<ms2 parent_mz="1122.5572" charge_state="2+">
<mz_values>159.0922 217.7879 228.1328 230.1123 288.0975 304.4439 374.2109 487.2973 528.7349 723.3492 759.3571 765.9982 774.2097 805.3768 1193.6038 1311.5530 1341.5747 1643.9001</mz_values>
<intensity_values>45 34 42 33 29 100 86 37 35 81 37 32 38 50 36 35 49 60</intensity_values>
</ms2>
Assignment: GTATLSNGKLC[Carbamidomethyl]GAGEPDQLAQR [60%]
Precursor neutral mass: 2243.100 Da
Annotation:
b3	230.1123
y3	374.2109
y4	487.2973

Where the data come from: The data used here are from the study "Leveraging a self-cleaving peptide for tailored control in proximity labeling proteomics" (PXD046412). Derived from Homo sapiens. Conditions of this sample: material: cells; extract: streptavidin pull-down of biotinylated proteins. Protein digestion was performed with trypsin. MS instrument: Q Exactive HF. Where isotope peaks gave a fragment's charge, it was converted to its singly charged m/z.